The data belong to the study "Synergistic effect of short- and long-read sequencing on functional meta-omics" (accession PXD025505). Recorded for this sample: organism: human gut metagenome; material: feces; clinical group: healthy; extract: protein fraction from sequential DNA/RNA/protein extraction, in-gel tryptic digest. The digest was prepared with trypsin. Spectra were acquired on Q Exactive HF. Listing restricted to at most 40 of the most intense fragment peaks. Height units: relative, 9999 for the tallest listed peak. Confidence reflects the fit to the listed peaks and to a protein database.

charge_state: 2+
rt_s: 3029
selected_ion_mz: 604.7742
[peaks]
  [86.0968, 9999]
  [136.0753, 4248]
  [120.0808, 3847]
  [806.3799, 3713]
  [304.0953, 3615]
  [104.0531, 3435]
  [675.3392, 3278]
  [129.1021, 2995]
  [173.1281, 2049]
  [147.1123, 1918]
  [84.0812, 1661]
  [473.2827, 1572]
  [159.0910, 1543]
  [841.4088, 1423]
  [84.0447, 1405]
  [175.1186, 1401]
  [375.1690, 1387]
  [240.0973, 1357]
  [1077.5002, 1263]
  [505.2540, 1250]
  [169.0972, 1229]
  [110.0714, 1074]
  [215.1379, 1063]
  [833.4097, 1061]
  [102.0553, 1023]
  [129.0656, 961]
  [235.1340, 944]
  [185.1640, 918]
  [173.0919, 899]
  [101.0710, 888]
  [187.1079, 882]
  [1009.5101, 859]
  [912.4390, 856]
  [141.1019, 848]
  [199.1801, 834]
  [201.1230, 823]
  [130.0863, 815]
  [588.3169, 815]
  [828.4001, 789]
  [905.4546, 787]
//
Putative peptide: MGDVMSDLQGR
Posterior probability: 99%
Precursor error: +1.1 ppm; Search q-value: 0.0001
Fragment assignments:
84.0447	immonium Q-NH3
86.0968	immonium L/I
101.0710	immonium Q
104.0531	immonium M
175.1186	y1
304.0953	b3
473.2827	y4
588.3169	y5
675.3392	y6
806.3799	y7
905.4546	y8
1077.5002	y10